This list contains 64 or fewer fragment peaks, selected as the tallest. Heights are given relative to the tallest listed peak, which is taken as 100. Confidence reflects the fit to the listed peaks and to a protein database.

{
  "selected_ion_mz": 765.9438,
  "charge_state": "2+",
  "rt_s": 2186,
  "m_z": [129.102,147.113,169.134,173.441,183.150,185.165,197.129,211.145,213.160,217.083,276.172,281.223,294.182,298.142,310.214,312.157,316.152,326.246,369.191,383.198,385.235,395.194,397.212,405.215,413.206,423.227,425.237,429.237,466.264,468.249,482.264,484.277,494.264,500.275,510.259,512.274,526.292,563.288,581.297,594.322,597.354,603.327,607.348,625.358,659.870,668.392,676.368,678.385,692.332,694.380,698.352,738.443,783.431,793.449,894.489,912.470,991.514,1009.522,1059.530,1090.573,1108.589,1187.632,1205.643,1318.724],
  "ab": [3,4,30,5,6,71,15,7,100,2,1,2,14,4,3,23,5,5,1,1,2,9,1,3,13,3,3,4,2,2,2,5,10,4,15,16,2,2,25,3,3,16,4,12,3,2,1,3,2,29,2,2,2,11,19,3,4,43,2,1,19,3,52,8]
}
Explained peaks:
y1 +K 147.113
y2 +F 294.182
y3 +E 423.227
y4 +S 510.259
y5 +A 581.297
y6 +I 694.380
y7 +V 793.449
y8 +T 894.489
y9 +D 1009.522
y10 +V 1108.589
y11 +P 1205.643
y11 2+ 603.327
y12 +L 1318.724
y12 2+ 659.870
b2 +IV 213.160
b3 +L 326.246
b7 738.443
y1-H2O 129.102
y2-H2O 276.172
y3-H2O 405.215
y5-H2O 563.288
y6-H2O 676.368
y9-H2O 991.514
y10-H2O 1090.573
y11-H2O 1187.632
y11-H2O 2+ 594.322
a2 185.165
int(PV-CO) 169.134
int(LP-CO) 183.150
int(PV) 197.129
int(LP) 211.145
int(DT) 217.083
int(VDT-H2O) 298.142
int(VLP) 310.214
int(PVD) 312.157
int(VDT) 316.152
int(PVDT) 413.206
int(DTVI) 429.237
int(PVDTV) 512.274
int(PVDTVI) 625.358
Matches:
* IVLPVDTVIASEFK, very strong, 99%
Elemental formula: C72H119N15O21 | Calculated monoisotopic mass: 1529.8705 Da | Mass error: +1.7 ppm | Intensity explained: 89% | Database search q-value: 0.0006 | Source protein: Phosphoglycerate kinase (pgk, Q8RFN7) | Stretches of unproven order: I1-V2

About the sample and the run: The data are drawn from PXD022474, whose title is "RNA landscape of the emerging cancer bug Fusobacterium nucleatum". The sample analysed here came from Fusobacterium nucleatum subsp. nucleatum ATCC 23726. Conditions of this sample: strain: ATCC 23726. Proteins were subjected to digestion with trypsin. How were the spectra acquired? On Orbitrap Fusion, using HCD.